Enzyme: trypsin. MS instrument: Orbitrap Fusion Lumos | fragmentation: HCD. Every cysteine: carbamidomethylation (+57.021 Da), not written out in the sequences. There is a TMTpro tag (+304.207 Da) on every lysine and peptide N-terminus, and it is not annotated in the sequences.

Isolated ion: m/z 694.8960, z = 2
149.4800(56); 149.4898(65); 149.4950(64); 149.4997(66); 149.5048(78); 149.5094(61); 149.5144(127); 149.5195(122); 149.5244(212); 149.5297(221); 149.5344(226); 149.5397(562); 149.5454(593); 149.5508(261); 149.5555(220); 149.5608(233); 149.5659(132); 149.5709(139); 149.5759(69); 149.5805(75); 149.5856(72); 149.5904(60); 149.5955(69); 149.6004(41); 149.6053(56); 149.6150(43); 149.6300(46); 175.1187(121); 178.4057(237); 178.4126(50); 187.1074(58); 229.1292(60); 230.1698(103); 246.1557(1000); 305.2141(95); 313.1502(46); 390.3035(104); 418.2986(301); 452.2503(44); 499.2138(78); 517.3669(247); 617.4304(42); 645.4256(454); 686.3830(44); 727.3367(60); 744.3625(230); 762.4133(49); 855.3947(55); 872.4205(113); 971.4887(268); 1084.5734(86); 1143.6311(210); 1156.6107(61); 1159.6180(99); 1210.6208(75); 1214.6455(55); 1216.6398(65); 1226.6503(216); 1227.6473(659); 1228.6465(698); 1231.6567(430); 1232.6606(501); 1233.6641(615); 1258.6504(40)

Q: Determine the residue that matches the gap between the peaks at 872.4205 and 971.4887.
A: The difference is 99.0682, which corresponds to valine (V), residue mass 99.0684.

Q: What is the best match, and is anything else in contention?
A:
1) LVQPSQADAR	confident

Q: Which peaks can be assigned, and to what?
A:
ion	m/z
y1	175.1187
y2	246.1557
y7	744.3625
y8	872.4205
y9	971.4887
b1	418.2986
b2	517.3669
b3	645.4256
b8	1143.6311
y2-17	229.1292
y7-17	727.3367
y8-17	855.3947
a1	390.3035
a3	617.4304
precursor-17^2	686.3830
internal-QPS	313.1502
internal-PSQAD	499.2138
cleaved tag	305.2141

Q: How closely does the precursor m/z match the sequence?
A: The m/z should be 694.8945 in theory, so the error is +2.2 ppm.